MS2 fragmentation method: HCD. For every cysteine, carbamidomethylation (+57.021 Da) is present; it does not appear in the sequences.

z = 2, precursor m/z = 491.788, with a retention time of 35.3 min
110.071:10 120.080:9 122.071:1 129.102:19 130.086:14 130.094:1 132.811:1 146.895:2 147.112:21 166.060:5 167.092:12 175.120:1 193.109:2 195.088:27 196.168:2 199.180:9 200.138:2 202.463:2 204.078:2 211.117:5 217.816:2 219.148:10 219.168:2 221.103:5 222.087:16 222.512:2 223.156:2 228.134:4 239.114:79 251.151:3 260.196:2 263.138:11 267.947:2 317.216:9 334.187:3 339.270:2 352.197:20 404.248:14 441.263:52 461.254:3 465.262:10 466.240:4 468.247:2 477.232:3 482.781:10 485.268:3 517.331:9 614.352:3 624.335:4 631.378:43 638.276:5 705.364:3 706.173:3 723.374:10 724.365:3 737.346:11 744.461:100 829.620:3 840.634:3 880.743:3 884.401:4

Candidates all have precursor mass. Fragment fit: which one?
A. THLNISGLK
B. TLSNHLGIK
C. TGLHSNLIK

A
Compare the matched b and y ions: 12 for A, 5 for B and 4 for C.

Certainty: 99%
Fragment assignments:
- 110.071: imm H
- 129.102: y1-H2O
- 130.086: y1-NH3
- 147.112: y1
- 200.138: int. LN-CO
- 211.117: a2
- 221.103: b2-H2O
- 223.156: int. HL-CO
- 228.134: int. LN
- 239.114: b2
- 251.151: int. HL
- 260.196: y2
- 317.216: y3
- 334.187: b3-H2O
- 352.197: b3
- 404.248: y4
- 441.263: y8(2+)
- 466.240: b4
- 482.781: p-H2O(2+)
- 517.331: y5
- 614.352: y6-NH3
- 631.378: y6
- 705.364: b7-H2O
- 723.374: b7
- 744.461: y7